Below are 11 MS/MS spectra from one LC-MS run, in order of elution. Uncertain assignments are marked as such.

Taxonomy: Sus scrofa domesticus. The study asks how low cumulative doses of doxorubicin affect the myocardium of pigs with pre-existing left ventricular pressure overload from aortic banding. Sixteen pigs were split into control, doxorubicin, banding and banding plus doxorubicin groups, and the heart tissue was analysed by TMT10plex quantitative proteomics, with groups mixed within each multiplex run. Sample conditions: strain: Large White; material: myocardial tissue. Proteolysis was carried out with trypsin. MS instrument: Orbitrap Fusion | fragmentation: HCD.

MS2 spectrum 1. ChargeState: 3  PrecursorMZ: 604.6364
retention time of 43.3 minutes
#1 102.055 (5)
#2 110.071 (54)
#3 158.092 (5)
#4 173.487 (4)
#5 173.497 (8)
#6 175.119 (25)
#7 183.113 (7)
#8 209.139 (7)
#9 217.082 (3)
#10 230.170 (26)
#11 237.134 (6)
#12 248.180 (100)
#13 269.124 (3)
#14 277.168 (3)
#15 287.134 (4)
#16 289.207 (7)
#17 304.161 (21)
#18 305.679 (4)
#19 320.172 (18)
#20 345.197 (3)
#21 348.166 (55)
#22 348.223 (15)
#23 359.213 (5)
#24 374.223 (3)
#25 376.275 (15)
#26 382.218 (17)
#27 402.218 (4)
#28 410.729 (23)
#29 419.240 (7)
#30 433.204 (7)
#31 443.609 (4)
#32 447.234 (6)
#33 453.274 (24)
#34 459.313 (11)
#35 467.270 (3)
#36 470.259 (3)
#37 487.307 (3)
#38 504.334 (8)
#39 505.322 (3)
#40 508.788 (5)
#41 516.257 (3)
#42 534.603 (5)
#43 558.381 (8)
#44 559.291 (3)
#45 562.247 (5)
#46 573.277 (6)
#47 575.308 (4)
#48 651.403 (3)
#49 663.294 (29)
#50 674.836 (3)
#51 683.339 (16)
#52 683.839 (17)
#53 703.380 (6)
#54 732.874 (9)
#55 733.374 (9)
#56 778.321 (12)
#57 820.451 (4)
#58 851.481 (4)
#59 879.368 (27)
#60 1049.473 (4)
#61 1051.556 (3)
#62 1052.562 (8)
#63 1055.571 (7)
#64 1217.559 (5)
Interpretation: (+229.16)-Q(-17.03)VHVSGITDTEEER
How sure: 70%
Peak annotations: imm. E = 102.055 | imm. H = 110.071 | y1-NH3 = 158.092 | y1 = 175.119 | whole tag = 230.170 | y2-NH3 = 287.134 | y2 = 304.161 | b5^2+ = 382.218 | b6-NH3^2+ = 402.218 | b6^2+ = 410.729 | y3 = 433.204 | b7^2+ = 467.270 | b8-H2O^2+ = 508.788 | y4 = 562.247 | b9^2+ = 575.308 | y5 = 663.294 | y6 = 778.321 | b6 = 820.451 | y7 = 879.368 | y9 = 1049.473 | y11-H2O = 1217.559

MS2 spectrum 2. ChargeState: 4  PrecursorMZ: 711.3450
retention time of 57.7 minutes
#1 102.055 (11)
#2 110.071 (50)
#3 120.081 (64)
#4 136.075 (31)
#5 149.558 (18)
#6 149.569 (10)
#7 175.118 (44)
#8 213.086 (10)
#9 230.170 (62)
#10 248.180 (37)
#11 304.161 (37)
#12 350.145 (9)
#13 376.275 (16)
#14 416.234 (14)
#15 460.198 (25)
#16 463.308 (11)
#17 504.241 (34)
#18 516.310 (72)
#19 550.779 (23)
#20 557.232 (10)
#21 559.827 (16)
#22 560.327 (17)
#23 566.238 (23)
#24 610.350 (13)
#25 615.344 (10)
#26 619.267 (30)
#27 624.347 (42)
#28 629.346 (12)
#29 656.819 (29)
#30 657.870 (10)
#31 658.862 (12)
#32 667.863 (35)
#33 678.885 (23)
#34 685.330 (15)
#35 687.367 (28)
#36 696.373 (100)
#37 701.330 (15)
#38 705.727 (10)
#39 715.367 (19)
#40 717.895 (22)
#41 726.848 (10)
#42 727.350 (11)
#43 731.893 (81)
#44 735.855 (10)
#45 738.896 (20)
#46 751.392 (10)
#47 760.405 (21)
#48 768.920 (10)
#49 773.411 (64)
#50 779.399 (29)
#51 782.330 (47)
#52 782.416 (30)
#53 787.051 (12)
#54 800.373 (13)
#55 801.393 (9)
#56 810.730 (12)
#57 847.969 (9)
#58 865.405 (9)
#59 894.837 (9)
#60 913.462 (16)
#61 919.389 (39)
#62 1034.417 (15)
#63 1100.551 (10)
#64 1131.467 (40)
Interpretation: (+229.16)-K(+229.16)ISEDSESGATFPDHYDAEER via the M+1 peak
How sure: 99%
Monoisotopic mass: 2840.3506 Da
Explained intensity: 68%
Order taken from the database: K1-D5, A18-E19
Peak annotations: imm. E = 102.055 | imm. H = 110.071 | imm. F = 120.081 | imm. Y = 136.075 | y1 = 175.118 | internal-PD = 213.086 | whole tag = 230.170 | y2 = 304.161 | internal-PDH = 350.145 | y7^2+ = 460.198 | y4 = 504.241 | b5^2+ = 516.310 | y9-H2O^2+ = 557.232 | b6^2+ = 559.827 | b6^2+ iso1 = 560.327 | y9^2+ = 566.238 | b7-H2O^2+ = 615.344 | y5 = 619.267 | b7^2+ = 624.347 | b8-H2O^2+ = 658.862 | b8^2+ = 667.863 | b9-H2O^2+ = 687.367 | b9^2+ = 696.373 | b10^2+ = 731.893 | b11-H2O^2+ = 773.411 | y6 = 782.330 | b11^2+ = 782.416 | y7 = 919.389 | y8 = 1034.417 | y9 = 1131.467

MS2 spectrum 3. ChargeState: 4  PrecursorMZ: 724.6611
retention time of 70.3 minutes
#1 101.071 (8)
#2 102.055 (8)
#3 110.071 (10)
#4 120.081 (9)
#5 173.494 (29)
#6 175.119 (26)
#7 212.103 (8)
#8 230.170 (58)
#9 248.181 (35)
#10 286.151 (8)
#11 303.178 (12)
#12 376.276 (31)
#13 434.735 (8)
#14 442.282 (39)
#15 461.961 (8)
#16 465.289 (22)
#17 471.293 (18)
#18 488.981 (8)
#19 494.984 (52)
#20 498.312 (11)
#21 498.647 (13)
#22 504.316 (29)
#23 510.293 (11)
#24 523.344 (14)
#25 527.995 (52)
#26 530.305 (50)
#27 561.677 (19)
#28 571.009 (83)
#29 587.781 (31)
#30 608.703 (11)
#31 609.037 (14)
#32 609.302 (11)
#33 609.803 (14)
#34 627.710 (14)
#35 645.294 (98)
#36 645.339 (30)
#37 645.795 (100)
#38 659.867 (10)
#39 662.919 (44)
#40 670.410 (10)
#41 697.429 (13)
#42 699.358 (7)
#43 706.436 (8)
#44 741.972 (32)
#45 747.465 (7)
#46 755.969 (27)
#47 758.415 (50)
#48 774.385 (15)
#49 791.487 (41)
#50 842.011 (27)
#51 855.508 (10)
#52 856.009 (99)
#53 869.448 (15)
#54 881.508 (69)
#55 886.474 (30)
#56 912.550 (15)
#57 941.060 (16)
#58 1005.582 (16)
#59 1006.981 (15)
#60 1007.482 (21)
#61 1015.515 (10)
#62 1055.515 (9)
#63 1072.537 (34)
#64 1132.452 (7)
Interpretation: (+229.16)-K(+229.16)K(+229.16)H(+57.02)ADSVAELGEQIDNLQR
How sure: 75%
Peak annotations: imm. Q = 101.071 | imm. E = 102.055 | imm. H = 110.071 | y1 = 175.119 | whole tag = 230.170 | y2-NH3 = 286.151 | y2 = 303.178 | y7-H2O^2+ = 434.735 | b5^3+ = 442.282 | b6^3+ = 471.293 | b7^3+ = 504.316 | b8^3+ = 527.995 | y4 = 530.305 | b9^3+ = 571.009 | b10^3+ = 608.703 | b10^3+ iso1 = 609.037 | b11^3+ = 627.710 | b5^2+ = 662.919 | b6-H2O^2+ = 697.429 | b6^2+ = 706.436 | b7^2+ = 755.969 | y6 = 758.415 | b8^2+ = 791.487 | b9^2+ = 856.009 | y7-NH3 = 869.448 | y7 = 886.474 | b10^2+ = 912.550 | b11^2+ = 941.060 | b12^2+ = 1005.582 | y8 = 1015.515 | y9-NH3 = 1055.515 | y9 = 1072.537

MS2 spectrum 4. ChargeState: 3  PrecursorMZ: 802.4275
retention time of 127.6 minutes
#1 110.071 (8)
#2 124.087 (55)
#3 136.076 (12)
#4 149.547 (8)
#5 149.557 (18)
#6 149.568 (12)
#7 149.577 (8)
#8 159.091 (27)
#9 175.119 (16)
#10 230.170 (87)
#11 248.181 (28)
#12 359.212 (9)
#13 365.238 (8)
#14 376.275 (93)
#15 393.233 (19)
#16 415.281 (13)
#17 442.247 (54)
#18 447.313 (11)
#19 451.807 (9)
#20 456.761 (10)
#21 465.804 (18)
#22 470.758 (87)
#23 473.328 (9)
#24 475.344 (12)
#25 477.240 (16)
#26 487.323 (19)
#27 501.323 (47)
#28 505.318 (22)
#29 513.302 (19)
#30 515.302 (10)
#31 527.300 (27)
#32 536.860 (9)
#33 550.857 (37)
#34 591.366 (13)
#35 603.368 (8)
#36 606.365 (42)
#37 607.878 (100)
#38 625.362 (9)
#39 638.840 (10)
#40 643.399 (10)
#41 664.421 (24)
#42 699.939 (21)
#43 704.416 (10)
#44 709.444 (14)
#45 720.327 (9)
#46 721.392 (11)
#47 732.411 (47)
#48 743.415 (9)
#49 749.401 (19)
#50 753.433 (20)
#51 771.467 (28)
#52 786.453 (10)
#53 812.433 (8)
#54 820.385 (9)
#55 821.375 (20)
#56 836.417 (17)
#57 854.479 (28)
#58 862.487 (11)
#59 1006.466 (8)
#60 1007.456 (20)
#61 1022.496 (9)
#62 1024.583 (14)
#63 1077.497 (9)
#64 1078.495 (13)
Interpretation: (+229.16)-QEYVLTQQGFVYQ(+0.98)GSAK(+229.16)
How sure: 25%
Peak annotations: imm. Y = 136.076 | whole tag = 230.170 | y1 = 376.275 | y2 = 447.313 | y4 = 591.366 | b4 = 749.401 | b5 = 862.487

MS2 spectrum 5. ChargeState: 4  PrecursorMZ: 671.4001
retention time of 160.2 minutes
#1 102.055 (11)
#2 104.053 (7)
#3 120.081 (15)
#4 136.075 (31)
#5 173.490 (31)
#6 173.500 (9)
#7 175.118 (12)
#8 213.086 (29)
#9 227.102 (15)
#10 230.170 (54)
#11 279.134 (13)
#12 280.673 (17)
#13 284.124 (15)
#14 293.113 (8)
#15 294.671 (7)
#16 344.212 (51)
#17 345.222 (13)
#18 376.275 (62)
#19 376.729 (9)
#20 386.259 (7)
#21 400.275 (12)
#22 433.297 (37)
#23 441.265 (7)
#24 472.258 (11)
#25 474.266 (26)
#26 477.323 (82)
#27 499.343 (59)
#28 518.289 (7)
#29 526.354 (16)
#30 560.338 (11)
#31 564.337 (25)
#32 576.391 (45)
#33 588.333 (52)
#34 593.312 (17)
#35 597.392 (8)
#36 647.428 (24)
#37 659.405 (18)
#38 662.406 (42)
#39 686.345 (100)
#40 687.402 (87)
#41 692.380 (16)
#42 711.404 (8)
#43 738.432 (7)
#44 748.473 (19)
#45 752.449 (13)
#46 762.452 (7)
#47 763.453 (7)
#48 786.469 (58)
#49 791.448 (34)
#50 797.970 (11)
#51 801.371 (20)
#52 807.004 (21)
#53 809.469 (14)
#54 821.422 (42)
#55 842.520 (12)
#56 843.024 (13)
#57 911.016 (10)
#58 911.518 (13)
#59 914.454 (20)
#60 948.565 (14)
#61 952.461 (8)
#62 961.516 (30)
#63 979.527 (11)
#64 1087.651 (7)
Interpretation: (+229.16)-NPFVVPDAPK(+229.16)APEITAVTK(+229.16) via the M+1 peak
How sure: 99%
Monoisotopic mass: 2680.5772 Da
Explained intensity: 51%
Order taken from the database: P6-D7, P9-K10, P12-E13
Peak annotations: imm. E = 102.055 | imm. F = 120.081 | whole tag = 230.170 | internal-PDA = 284.124 | b1 = 344.212 | y1 = 376.275 | b2 = 441.265 | y2 = 477.323 | internal-APK(+229.16) = 526.354 | a3 = 560.338 | y3 = 576.391 | b3 = 588.333 | internal-APK(+229.16)A = 597.392 | y4 = 647.428 | a4 = 659.405 | b4 = 687.402 | internal-PDAPK(+229.16) = 738.432 | y5 = 748.473 | internal-PK(+229.16)APE = 752.449 | b10^2+ = 762.452 | b5 = 786.469 | b11^2+ = 797.970 | y11^2+ = 807.004 | internal-PDAPK(+229.16)A = 809.469 | y12^2+ = 842.520 | y12^2+ iso1 = 843.024 | b13^2+ = 911.016 | b13^2+ iso1 = 911.518 | y14^2+ = 948.565 | y8 = 1087.651

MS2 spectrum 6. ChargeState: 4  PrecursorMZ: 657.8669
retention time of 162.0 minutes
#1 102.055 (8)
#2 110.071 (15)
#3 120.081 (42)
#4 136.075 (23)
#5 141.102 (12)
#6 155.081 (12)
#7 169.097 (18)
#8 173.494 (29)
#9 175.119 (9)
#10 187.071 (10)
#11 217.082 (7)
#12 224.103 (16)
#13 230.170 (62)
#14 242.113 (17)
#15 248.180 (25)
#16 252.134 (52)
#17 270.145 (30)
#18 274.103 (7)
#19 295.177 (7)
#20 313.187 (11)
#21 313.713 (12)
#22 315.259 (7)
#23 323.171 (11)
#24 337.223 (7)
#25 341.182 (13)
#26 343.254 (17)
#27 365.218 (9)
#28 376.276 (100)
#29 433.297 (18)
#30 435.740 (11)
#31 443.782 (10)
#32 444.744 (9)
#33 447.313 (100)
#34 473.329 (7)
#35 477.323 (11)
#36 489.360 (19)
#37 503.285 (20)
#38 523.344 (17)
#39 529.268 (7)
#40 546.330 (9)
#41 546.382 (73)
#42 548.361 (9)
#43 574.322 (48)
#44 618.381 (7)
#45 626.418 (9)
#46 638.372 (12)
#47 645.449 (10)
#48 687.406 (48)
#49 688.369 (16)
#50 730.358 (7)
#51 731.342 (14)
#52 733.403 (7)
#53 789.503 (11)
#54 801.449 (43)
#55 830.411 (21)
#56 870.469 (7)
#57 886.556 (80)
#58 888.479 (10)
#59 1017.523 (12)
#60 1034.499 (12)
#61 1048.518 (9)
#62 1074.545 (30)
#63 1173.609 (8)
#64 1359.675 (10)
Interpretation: (+229.16)-IC(+57.02)AINSEGVGEPATIPGSVVAK(+229.16) via the M+1 peak
How sure: 99%
Monoisotopic mass: 2626.4406 Da
Explained intensity: 68%
Order taken from the database: G10-E11, P12-I15, G17-S18
Peak annotations: imm. E = 102.055 | internal-PA-CO = 141.102 | internal-PG = 155.081 | internal-PA = 169.097 | internal-EG = 187.071 | internal-SE = 217.082 | internal-PGS-H2O = 224.103 | whole tag = 230.170 | internal-PGS = 242.113 | internal-PAT-H2O = 252.134 | internal-PAT = 270.145 | internal-SEG = 274.103 | a1 = 315.259 | internal-PGSV = 341.182 | b1 = 343.254 | y1 = 376.276 | y7^2+ = 443.782 | y2 = 447.313 | b2 = 503.285 | a3 = 546.330 | y3 = 546.382 | b3 = 574.322 | y4 = 645.449 | b4 = 687.406 | y6 = 789.503 | b5 = 801.449 | b6-H2O = 870.469 | y7 = 886.556 | b6 = 888.479 | b7 = 1017.523 | b8 = 1074.545 | b9 = 1173.609 | b11 = 1359.675

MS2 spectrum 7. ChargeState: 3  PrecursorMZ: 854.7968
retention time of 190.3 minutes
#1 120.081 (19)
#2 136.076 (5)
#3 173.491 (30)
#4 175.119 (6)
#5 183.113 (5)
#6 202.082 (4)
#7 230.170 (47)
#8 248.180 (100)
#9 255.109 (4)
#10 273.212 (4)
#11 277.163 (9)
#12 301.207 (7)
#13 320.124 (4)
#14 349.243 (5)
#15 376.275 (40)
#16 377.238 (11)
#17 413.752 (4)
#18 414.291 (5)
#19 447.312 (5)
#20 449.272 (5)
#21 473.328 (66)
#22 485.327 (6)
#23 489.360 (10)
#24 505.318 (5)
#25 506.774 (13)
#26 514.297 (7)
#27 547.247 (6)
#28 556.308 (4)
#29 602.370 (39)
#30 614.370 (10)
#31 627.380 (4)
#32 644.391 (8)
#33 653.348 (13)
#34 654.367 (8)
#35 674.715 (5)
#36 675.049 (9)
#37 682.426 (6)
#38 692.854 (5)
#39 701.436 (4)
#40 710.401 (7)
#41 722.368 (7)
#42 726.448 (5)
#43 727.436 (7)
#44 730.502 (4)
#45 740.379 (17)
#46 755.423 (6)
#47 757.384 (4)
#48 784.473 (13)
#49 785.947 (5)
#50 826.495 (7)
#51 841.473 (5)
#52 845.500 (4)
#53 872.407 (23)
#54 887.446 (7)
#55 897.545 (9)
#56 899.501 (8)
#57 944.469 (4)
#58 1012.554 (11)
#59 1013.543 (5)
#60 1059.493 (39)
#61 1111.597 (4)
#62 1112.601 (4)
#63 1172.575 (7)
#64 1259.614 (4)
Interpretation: (+229.16)-FHLVDGNVSGEFTDLVPEK(+229.16) via the M+1 peak
How sure: 99%
Monoisotopic mass: 2560.3579 Da
Explained intensity: 29%
Order taken from the database: G6-N7, S9-E11, F12-L15
Peak annotations: imm. F = 120.081 | whole tag = 230.170 | a1 = 349.243 | y1 = 376.275 | b1 = 377.238 | y2 = 505.318 | b7^2+ = 506.774 | b2 = 514.297 | b8^2+ = 556.308 | y3 = 602.370 | b3 = 627.380 | b11^2+ = 692.854 | y4 = 701.436 | b4 = 726.448 | b12-H2O^2+ = 757.384 | b5 = 841.473 | b8 = 1111.597 | b8 iso1 = 1112.601

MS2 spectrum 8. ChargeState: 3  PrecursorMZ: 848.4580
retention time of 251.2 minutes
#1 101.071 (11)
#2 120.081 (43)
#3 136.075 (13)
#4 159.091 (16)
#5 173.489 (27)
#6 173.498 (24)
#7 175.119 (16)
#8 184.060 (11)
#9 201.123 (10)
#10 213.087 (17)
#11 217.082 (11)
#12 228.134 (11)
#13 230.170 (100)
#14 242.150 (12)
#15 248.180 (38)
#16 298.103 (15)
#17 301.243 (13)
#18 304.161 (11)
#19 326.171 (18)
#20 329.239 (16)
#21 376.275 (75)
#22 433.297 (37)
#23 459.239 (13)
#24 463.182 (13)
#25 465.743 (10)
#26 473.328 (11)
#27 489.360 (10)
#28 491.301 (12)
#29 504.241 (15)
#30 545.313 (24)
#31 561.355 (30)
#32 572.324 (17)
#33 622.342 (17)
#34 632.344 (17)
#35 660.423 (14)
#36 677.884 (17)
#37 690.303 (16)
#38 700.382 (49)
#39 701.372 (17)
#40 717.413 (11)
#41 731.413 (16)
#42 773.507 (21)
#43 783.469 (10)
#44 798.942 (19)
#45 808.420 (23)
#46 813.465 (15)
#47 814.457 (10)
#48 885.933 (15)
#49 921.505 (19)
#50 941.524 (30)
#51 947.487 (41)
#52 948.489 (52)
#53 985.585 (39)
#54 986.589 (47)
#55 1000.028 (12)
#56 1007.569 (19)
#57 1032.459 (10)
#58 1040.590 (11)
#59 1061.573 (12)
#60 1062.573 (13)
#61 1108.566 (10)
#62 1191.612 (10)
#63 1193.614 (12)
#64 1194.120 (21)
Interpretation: (+229.16)-VTDSVTDLEFTVPDLVQGK(+229.16) + a sodium ion in place of a proton (+21.982 Da) (site open)
How sure: 90%
Peak annotations: imm. Q = 101.071 | imm. F = 120.081 | whole tag = 230.170 | a1 = 301.243 | b1 = 329.239 | y1 = 376.275 | y2 = 433.297 | b3 = 545.313 | y3 = 561.355 | b4 = 632.344 | y4 = 660.423 | y10^2+ = 677.884 | b5 = 731.413 | y5 = 773.507 | y12^2+ = 798.942 | b6-H2O = 814.457 | b7 = 947.487 | y16^2+ = 1000.028 | y7 = 1007.569

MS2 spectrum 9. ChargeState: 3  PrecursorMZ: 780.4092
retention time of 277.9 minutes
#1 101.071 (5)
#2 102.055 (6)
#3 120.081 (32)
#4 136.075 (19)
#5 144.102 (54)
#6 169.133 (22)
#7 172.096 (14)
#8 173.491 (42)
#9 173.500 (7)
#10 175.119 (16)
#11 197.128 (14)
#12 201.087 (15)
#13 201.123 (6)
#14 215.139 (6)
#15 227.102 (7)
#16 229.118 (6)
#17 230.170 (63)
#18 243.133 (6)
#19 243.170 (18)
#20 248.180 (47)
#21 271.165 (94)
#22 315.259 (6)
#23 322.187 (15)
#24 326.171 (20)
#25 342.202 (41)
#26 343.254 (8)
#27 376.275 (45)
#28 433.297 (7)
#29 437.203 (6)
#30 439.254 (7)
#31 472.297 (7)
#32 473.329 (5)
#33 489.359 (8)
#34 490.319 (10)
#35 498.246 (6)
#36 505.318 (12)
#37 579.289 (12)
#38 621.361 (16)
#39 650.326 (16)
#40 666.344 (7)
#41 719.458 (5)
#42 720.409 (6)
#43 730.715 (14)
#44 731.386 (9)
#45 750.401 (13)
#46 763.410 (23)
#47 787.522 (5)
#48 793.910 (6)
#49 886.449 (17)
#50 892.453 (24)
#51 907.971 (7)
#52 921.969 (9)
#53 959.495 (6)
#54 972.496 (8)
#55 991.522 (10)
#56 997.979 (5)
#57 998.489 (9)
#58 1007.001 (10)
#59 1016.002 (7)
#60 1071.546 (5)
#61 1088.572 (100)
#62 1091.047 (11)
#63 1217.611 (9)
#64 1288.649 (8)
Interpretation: no peptide assigned

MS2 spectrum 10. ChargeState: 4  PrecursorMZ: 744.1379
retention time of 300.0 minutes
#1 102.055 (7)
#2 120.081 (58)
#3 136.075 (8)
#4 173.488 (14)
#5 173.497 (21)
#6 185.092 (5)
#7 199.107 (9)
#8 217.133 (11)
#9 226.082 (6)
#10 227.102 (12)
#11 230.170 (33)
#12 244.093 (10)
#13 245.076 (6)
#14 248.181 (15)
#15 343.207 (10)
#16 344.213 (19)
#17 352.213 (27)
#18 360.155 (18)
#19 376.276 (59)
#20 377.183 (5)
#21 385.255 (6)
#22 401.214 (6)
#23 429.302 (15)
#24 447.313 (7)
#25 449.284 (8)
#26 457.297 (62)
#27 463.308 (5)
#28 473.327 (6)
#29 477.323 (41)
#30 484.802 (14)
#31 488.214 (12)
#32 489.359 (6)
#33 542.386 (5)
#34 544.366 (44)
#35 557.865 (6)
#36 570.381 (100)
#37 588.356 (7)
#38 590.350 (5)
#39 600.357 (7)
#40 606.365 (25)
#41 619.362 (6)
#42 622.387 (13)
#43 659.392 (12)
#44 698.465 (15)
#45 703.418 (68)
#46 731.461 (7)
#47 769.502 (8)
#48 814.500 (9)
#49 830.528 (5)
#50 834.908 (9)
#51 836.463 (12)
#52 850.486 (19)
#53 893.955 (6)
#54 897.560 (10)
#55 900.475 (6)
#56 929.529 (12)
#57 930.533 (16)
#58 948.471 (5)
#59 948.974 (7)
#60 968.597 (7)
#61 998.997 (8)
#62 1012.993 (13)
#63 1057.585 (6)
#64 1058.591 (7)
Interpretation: (+229.16)-NIIPFDQMTIEDLNEVFPETK(+229.16), carrying a sodium ion in place of a proton (+21.982 Da) at an undetermined site
How sure: 90%
Peak annotations: imm. E = 102.055 | imm. F = 120.081 | internal-PE-CO = 199.107 | internal-PE = 227.102 | whole tag = 230.170 | internal-DQ = 244.093 | y4-H2O^2+ = 343.207 | b1 = 344.213 | y4^2+ = 352.213 | internal-PFD = 360.155 | y1 = 376.276 | a2 = 429.302 | b2 = 457.297 | y2 = 477.323 | internal-PFDQ = 488.214 | a3 = 542.386 | b3 = 570.381 | y3-H2O = 588.356 | y3 = 606.365 | y4 = 703.418 | b5 = 814.500 | y5 = 850.486 | b6 = 929.529 | b7 = 1057.585 | b7 iso1 = 1058.591

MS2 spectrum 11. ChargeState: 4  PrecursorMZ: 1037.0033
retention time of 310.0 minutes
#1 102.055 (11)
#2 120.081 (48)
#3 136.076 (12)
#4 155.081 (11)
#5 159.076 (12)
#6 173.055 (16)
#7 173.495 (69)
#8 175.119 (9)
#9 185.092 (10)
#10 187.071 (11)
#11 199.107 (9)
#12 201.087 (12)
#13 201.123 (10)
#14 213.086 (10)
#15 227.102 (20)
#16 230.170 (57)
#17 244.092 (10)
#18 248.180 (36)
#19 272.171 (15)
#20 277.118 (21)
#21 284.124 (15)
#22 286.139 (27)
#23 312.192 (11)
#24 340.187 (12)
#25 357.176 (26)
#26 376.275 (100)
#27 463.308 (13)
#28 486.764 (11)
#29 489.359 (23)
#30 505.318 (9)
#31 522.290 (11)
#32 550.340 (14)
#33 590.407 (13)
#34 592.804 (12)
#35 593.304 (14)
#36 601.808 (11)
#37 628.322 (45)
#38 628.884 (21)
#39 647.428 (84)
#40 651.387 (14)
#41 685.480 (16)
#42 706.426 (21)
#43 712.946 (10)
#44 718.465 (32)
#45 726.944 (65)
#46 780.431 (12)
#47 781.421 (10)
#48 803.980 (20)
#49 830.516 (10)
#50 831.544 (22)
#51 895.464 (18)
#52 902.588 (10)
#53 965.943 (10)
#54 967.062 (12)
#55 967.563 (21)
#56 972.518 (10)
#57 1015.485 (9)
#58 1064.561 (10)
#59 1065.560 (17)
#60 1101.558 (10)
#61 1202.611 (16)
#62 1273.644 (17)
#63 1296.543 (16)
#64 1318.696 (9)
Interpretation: (+229.16)-THTLTVMTEEQEDEGVYTC(+57.02)VAINEVGEVETSSK(+229.16) via the M+1 peak
How sure: 85%
Also possible: (+229.16)-THTLTVMTEEQEDEGVYTC(+57.02)VAIN(+0.98)EVGEVETSSK(+229.16) [5%]
The extra dalton could be deamidation or an isotope peak.
Monoisotopic mass: 4142.9917 Da
Explained intensity: 21%
Order taken from the database: T1-G15, Y17-V25, G26-V28
Peak annotations for the first candidate: imm. E = 102.055 | imm. Y = 136.076 | whole tag = 230.170 | y1 = 376.275 | y2 = 463.308 | y3 = 550.340 | y4 = 651.387 | y5 = 780.431 | b15^2+ = 965.943 | b16^2+ = 1015.485 | y8 = 1065.560